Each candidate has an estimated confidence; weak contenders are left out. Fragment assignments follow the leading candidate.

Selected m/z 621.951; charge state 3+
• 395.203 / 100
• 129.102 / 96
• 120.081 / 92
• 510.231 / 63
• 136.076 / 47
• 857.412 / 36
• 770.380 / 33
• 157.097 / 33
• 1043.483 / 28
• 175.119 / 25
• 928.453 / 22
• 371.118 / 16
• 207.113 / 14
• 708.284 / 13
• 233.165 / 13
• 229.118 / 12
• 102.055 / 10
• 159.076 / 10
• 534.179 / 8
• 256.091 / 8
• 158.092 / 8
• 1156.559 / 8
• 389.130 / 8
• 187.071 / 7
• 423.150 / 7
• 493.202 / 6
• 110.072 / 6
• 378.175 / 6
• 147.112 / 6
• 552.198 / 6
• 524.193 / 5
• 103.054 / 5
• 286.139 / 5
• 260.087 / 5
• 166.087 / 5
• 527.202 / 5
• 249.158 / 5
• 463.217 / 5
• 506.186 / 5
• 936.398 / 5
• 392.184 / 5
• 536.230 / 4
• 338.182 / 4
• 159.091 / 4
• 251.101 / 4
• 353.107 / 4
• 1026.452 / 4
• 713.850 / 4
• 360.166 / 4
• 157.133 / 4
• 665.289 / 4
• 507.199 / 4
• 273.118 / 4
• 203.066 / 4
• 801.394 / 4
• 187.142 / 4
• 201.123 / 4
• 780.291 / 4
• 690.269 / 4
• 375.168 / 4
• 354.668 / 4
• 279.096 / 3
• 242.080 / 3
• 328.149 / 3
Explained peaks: {"395.203": "y3", "129.102": "a2", "120.081": "Imm-F", "510.231": "y4", "136.076": "Imm-Y", "857.412": "y7", "770.380": "y6", "157.097": "b2", "1043.483": "y9", "175.119": "y1", "928.453": "y8", "708.284": "b7", "229.118": "int VE", "102.055": "Imm-E", "159.076": "int AS", "158.092": "y1-NH3", "1156.559": "y10", "389.130": "int EGSD", "187.071": "int EG", "423.150": "int GSDY", "493.202": "y4-NH3", "378.175": "y3-NH3", "286.139": "b3", "260.087": "int GSD", "463.217": "int YIN(+0.98)A", "936.398": "b9", "392.184": "int DYI", "338.182": "y2", "251.101": "int DY-CO", "1026.452": "y9-NH3", "203.066": "int SD", "201.123": "int VE-CO", "690.269": "b7-H2O", "279.096": "int DY"}
Hits:
* GVEGSDYIN(+0.98)ASFIDGYR (low, 50%)
* GVEGSDYIN(+0.98)ASFLDGYR (low, 50%)
Precursor neutral mass: 1862.831 Da

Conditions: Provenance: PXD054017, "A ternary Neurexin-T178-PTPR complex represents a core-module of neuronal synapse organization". The study's record names Mus musculus and Rattus norvegicus. Peptides were produced with trypsin as the protease.